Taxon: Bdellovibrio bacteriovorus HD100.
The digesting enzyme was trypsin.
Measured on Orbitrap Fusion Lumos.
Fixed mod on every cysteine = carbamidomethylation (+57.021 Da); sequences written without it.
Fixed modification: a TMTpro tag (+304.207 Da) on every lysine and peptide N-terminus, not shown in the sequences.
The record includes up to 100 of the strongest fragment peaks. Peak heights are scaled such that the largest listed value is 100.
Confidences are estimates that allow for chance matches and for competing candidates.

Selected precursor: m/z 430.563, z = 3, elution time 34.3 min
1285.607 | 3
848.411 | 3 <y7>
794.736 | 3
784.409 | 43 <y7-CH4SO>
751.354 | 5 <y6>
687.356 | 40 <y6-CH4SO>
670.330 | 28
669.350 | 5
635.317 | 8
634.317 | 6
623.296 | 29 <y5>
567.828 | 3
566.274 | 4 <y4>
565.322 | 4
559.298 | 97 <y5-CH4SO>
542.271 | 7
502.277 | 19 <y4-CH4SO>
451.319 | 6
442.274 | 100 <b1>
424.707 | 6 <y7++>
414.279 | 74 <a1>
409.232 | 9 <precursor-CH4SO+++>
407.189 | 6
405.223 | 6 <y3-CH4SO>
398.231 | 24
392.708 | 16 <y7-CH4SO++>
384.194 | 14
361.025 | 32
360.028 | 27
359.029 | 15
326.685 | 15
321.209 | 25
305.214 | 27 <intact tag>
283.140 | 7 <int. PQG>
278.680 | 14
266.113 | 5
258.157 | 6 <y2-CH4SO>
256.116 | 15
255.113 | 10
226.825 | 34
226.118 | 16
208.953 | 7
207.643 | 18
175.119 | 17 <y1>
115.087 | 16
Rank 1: HPQGPFM(ox)R
ID confidence: secure
Explained intensity: 58%
Bond coverage: 5 of 7
Neutral mass: 1288.667 Da
Order not shown by the fragments: P5-M7